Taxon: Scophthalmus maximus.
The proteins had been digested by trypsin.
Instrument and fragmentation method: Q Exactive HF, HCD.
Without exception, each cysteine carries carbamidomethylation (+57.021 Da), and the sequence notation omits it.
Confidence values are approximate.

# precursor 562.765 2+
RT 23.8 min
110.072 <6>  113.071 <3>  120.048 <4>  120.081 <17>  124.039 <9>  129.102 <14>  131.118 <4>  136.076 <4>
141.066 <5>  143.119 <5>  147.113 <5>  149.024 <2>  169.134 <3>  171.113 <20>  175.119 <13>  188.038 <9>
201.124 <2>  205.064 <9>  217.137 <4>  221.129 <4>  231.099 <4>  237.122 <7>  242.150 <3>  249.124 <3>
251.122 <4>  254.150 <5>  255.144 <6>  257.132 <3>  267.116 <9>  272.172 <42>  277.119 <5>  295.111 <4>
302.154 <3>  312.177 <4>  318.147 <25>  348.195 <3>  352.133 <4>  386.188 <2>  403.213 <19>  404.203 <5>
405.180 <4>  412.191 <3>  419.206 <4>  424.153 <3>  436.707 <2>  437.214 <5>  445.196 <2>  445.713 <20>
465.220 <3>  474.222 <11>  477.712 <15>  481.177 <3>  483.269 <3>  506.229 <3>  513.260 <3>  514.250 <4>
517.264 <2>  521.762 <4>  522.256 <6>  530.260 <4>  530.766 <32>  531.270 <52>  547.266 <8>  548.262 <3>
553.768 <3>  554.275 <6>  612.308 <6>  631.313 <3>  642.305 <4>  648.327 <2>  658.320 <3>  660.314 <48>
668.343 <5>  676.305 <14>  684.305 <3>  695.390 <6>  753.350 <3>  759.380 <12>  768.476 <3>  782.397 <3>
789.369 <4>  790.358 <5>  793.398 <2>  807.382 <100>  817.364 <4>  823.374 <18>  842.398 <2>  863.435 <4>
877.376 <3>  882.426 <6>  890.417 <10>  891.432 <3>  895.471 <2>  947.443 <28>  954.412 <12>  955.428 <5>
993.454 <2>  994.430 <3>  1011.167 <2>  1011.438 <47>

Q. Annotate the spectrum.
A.
- 175.119: y1+ +R
- 272.172: y2+ +P
- 403.213: y3+ +M
- 531.270: y4+ +Q
- 660.314: y5+ +E
- 807.382: y6+ +F
- 954.412: y7+ +M[Oxidation]
- 477.712: y7++
- 1011.438: y8+ +G
- 171.113: b2+ +LG
- 318.147: b3+ +M[Oxidation]
- 465.220: b4+ +F
- 255.144: y2-NH3+
- 386.188: y3-NH3+
- 513.260: y4-H2O+
- 514.250: y4-NH3+
- 642.305: y5-H2O+
- 789.369: y6-H2O+
- 790.358: y6-NH3+
- 890.417: y7-CH4SO+
- 445.713: y7-CH4SO++
- 947.443: y8-CH4SO+
- 254.150: b3-CH4SO+
- 530.260: b5-CH4SO+
- 658.320: b6-CH4SO+
- 143.119: a2+
- 530.766: precursor-CH4SO++
- 205.064: GM[Oxidation] internal
- 249.124: FE-CO internal
- 267.116: M[Oxidation]F-CO internal
- 277.119: FE internal
- 295.111: M[Oxidation]F internal
- 352.133: GM[Oxidation]F internal
- 405.180: FEQ internal
- 424.153: M[Oxidation]FE internal
- 481.177: GM[Oxidation]FE internal
- 120.081: Imm-F

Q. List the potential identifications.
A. LGM[Oxidation]FEQMPR
Conf.: 99%
Next best: -

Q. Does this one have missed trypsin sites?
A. None.

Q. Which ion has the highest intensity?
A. The m/z 807.382 peak is y6+, meaning the last 6 residues (FEQMPR), charge 1+.

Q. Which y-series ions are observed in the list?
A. y1, y2, y3, y4, y5, y6, y7 and y8.

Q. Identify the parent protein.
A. Amine oxidase (F2P81_014458, A0A6A4SJ03), residues 1461 to 1469; the same sequence is also encoded elsewhere (other genes: 1).